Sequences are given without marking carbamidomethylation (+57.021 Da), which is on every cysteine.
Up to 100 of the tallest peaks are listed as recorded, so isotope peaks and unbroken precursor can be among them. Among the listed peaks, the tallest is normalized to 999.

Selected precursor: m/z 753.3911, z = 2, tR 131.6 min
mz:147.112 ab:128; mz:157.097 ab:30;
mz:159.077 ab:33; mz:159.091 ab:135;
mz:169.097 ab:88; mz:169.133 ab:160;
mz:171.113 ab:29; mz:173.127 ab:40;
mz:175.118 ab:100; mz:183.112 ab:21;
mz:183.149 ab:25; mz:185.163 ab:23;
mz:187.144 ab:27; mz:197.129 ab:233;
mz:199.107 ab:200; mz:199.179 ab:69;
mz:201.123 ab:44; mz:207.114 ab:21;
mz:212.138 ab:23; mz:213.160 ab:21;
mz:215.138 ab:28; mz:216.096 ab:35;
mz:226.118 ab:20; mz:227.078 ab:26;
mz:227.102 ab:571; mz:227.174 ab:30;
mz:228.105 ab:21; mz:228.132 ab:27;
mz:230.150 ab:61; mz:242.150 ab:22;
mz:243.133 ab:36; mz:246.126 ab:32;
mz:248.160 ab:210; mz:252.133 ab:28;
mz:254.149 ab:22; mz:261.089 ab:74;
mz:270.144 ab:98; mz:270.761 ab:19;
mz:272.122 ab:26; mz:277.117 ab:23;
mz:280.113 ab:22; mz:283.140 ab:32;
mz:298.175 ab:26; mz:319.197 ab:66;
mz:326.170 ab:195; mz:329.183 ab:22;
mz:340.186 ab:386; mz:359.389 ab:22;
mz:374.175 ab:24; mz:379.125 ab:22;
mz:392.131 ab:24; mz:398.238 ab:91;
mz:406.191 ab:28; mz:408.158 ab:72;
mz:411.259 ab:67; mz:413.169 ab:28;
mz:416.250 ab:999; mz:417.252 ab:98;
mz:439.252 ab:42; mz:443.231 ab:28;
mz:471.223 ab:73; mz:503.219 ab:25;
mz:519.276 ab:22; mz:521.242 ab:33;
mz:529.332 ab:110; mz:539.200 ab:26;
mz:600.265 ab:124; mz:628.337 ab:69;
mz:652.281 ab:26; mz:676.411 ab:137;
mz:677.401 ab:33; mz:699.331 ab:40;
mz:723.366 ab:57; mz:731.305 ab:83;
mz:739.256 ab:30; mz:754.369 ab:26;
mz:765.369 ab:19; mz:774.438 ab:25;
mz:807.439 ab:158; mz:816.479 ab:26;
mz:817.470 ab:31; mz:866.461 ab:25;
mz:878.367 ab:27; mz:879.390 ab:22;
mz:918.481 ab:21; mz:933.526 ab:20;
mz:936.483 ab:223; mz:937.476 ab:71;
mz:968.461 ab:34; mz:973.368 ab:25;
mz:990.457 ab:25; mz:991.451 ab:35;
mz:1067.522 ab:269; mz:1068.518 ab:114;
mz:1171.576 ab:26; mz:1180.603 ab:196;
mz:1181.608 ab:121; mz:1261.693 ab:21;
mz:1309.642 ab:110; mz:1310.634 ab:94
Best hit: VPELMEMFLPATK [99%]
Mass error: +0.5 ppm
Cleavages seen: 11 of 12
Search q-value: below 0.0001
Organism: Homo sapiens
Fragment assignments: 147.112 y(1), 169.097 internal PA, 169.133 a(2), 197.129 b(2), 199.107 internal PE-CO, 215.138 internal EL-CO, 227.102 internal PE, 228.105 internal PE 13C, 230.150 y(2)-H2O, 243.133 internal EL, 248.160 y(2), 252.133 internal PAT-H2O, 261.089 internal ME, 270.144 internal PAT, 298.175 a(3), 319.197 y(3), 326.170 b(3), 340.186 internal PEL, 374.175 internal ELM, 392.131 internal MEM, 398.238 y(4)-H2O, 408.158 internal EMF, 411.259 a(4), 416.250 y(4), 417.252 y(4) 13C, 439.252 b(4), 471.223 internal PELM, 503.219 internal ELME, 521.242 internal EMFL, 529.332 y(5), 539.200 internal MEMF, 600.265 internal PELME, 676.411 y(6), 699.331 b(6), 731.305 internal PELMEM, 807.439 y(7), 918.481 y(8)-H2O, 936.483 y(8), 1067.522 y(9), 1068.518 y(9) 13C, 1180.603 y(10), 1181.608 y(10) 13C, 1309.642 y(11)

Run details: Species: Homo sapiens. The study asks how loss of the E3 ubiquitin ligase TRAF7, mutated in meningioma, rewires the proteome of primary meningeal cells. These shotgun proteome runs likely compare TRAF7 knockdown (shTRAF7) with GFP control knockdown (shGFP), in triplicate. Sample conditions: material: primary meningeal cells; extract: tryptic digest, total proteome. The protein sample was treated with trypsin for digestion. Instrument used: Q Exactive HF.